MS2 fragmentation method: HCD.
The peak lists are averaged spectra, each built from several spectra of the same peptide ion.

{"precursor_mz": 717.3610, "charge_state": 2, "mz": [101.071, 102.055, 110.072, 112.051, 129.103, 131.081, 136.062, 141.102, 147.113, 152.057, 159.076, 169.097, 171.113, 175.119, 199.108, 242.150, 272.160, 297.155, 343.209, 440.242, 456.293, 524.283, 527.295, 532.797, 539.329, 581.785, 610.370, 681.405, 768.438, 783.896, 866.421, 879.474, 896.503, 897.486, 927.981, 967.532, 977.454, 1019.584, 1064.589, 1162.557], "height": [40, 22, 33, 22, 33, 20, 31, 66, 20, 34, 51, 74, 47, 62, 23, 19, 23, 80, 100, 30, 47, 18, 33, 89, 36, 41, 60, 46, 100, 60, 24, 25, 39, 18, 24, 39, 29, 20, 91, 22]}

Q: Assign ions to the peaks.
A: 175.119: y1, 343.209: y3, 456.293: y4, 866.421: y8, 1162.557: y11, 581.785: y11++, 159.076: b2, 272.160: b3, 539.329: y5-H3PO4, 610.370: y6-H3PO4, 681.405: y7-H3PO4, 768.438: y8-H3PO4, 896.503: y9-H3PO4, 977.454: y9-NH3, 967.532: y10-H3PO4, 1064.589: y11-H3PO4, 532.797: y11-H3PO4++, 131.081: a2, 141.102: internal PA-CO, 169.097: internal PA, 297.155: internal PAQ, 101.071: imm(Q)

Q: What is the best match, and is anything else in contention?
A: SALPAQSAAT[+79.9663]LPAR (confidence 0.99)

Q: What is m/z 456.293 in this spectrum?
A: m/z 456.293 represents y4, namely the last 4 residues (LPAR), charge 1+.